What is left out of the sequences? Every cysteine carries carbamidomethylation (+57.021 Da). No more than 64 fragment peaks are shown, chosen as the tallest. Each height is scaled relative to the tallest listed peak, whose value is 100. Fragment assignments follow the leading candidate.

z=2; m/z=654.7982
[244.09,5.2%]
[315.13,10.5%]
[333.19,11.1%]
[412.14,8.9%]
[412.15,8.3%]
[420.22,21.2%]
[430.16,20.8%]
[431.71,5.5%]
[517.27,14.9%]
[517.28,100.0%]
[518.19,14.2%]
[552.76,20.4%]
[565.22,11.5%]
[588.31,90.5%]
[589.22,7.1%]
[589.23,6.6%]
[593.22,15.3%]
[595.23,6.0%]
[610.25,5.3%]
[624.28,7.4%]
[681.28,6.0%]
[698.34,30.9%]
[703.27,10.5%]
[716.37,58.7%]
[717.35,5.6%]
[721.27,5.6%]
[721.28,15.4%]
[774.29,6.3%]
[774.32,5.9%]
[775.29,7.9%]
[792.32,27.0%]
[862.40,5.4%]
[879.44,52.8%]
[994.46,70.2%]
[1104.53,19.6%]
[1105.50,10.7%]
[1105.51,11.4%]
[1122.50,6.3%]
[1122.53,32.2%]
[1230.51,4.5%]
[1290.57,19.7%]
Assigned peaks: b3+ (315.13), y2+ (333.19), b4-H2O+ (412.15), y3+ (420.22), b4+ (430.16), y7-NH3++ (431.71), y4+ (517.28), y9-H2O++ (552.76), a5+ (565.22), y5+ (588.31), b5+ (593.22), b6-H2O+ (703.27), y6+ (716.37), b6+ (721.28), b7-NH3+ (775.29), b7+ (792.32), y7+ (879.44), y8+ (994.46), y9-NH3+ (1105.50), y9+ (1122.53)
Candidates:
  ADQDYQAPSWK [very strong, 99%]
Elemental formula: C58H81N15O20; Error: +2.8 ppm; Backbone bonds with an ion: 8 of 10; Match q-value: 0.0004; Source protein: Tail fiber protein (A0A6M4B7C7); Observed mass: 1307.582 Da; Cleavage: one end was not made by the enzyme; Order not shown by the fragments: A1-D2, W10-K11

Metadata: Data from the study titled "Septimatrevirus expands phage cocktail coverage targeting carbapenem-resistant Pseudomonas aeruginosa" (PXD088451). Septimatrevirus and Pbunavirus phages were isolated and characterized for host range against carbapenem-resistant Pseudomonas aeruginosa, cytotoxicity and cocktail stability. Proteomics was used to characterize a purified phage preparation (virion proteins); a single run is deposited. Digestion of the proteins employed trypsin. The instrument in this experiment was timsTOF HT.